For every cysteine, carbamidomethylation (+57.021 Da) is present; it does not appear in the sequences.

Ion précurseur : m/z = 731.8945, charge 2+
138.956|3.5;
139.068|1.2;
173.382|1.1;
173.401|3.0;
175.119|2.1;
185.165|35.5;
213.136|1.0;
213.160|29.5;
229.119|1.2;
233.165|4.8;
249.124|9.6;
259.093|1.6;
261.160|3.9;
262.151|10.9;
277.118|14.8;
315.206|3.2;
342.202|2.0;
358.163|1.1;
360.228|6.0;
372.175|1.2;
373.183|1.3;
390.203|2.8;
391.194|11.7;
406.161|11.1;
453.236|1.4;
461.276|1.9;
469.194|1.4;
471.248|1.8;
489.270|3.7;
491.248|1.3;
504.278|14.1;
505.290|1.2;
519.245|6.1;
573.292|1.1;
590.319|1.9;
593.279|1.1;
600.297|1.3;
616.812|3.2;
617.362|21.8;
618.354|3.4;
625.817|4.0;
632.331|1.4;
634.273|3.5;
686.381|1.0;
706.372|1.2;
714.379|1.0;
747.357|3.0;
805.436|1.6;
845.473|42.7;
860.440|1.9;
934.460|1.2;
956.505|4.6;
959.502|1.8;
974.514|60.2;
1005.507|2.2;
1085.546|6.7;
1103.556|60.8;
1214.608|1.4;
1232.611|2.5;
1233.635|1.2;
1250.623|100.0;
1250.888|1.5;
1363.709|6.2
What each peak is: y_1 +R at 175.119 | y_2 +S at 262.151 | y_3 +E at 391.194 | y_4 +L at 504.278 | y_5 +L at 617.362 | y_7 +LD at 845.473 | y_8 +E at 974.514 | y_9 +E at 1103.556 | y_10 +F at 1250.623 | y_10++ at 625.817 | y_11 +L at 1363.709 | b_2 +VL at 213.160 | b_3 +F at 360.228 | b_4 +E at 489.270 | b_8 at 959.502 | y_3-H2O at 373.183 | y_6-H2O at 714.379 | y_8-H2O at 956.505 | y_9-H2O at 1085.546 | y_10-H2O at 1232.611 | y_10-H2O++ at 616.812 | b_5-H2O at 600.297 | a_2 at 185.165 | a_4 at 461.276 | internal LD at 229.119 | internal LF-CO at 233.165 | internal FE-CO at 249.124 | internal EE at 259.093 | internal LF at 261.160 | internal FE at 277.118 | internal LDL at 342.202 | internal ELD at 358.163 | internal EEL at 372.175 | internal LFE at 390.203 | internal FEE at 406.161 | internal ELDL at 471.248 | internal LFEE at 519.245
Proposed peptide: VLFEELDLLESR
Confidence in the match: 0.99
Alternatives: -
Chemical formula: C66H107N15O22
Error: +2.0 ppm
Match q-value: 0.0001
Protein match: Adenylosuccinate synthetase (purA, A0A0D8FY96)
Organism: Ferrimicrobium acidiphilum

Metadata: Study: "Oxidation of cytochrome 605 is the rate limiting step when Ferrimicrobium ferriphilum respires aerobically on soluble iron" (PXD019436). Sample species: Ferrimicrobium acidiphilum DSM 19497. Digest: trypsin. Note that the data were acquired on Orbitrap Fusion with HCD fragmentation.